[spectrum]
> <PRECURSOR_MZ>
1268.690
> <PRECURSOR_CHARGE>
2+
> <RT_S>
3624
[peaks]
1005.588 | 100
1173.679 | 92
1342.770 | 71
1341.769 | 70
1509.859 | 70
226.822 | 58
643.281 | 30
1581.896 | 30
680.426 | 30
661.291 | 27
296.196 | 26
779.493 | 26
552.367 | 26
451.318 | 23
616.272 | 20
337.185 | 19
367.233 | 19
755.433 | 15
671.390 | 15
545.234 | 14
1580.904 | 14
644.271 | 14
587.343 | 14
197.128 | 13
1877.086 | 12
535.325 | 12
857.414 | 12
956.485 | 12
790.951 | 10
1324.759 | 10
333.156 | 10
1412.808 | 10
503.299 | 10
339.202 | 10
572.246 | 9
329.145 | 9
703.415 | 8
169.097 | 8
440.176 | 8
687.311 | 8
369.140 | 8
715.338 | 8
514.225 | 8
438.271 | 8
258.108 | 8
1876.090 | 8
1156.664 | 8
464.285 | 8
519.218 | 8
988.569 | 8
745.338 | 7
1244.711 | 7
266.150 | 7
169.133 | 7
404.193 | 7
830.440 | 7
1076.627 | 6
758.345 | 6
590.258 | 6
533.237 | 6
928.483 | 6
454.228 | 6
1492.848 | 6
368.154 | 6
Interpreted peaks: 451.32 y1 +K(tmtpro), 552.37 y2 +T, 680.43 y3 +Q, 779.49 y4 +V, 1005.59 y6 +PE, 1076.63 y7 +A, 1173.68 y8 +P, 1244.71 y9 +A, 1341.77 y10 +P, 1412.81 y11 +A, 1509.86 y12 +P, 755.43 y12^2+, 1580.90 y13 +A, 790.95 y13^2+, 1876.09 y16 +PVV, 333.16 b3 +FGQ, 519.22 b5 +GE, 590.26 b6 +A, 661.29 b7 +A, 758.35 b8 +P, 857.41 b9 +V, 956.49 b10 +V, 988.57 y6-NH3, 572.25 b6-H2O, 643.28 b7-H2O, 644.27 b7-NH3, 928.48 a10, 169.10 internal AP, 169.13 internal PV-CO, 197.13 internal PV, 258.11 internal GEA, 266.15 internal PAP, 296.20 internal PVV, 329.15 internal GEAA, 337.19 internal APAP, 339.20 internal AAPV, 367.23 internal APVV, 454.23 internal PEVQ, 464.29 internal PVVAP, 535.33 internal PVVAPA, 1342.77 y10 iso1, 1877.09 y16 iso1
Match: FGQGEAAPVVAPAPAPAPEVQTK(tmtpro), probability 0.99
Modifications: a TMTpro tag on K23; Molecular formula: C109[13C]7H183N27[15N]2O34; Theoretical neutral mass: 2535.3658 Da; Share of listed intensity explained: 76%; Cleavages seen: 18 of 22; Measured neutral mass: 2535.365 Da; Order not shown by the fragments: F1-Q3, G4-E5, P18-E19

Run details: Peptides were generated by digestion with trypsin. Spectrometer: Orbitrap Fusion Lumos.